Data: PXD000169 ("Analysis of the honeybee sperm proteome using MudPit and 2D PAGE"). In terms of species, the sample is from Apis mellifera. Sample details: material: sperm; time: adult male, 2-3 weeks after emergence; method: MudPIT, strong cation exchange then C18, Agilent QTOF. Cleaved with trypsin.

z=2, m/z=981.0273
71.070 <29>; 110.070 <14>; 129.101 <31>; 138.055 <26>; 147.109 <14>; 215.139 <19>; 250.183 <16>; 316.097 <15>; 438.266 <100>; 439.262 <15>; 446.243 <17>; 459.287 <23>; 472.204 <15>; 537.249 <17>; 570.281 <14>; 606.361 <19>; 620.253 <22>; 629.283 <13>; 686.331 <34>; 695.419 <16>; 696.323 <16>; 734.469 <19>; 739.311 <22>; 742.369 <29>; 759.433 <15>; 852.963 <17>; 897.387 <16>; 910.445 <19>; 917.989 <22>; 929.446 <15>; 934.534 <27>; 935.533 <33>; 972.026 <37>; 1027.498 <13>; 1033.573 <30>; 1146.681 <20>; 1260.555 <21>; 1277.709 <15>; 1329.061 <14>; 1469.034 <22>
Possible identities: {"EKGEEIEIVAEKPAPPPK": 0.99}
Chemical formula: C88H145N21O29
Theoretical neutral mass: 1960.0517 Da
Precursor error: -5.9 ppm
Species: Apis mellifera
Neutral mass: 1960.040 Da
Assigned peaks:
y1 147.109
y4 438.266
y6 606.361
y7 734.469
y9 934.534
y10 1033.573
y11 1146.681
y14++ 759.433
b6 686.331
b9 1027.498
y1-H2O 129.101
b8-H2O 910.445
parent-H2O++ 972.026
y4 isotope 439.262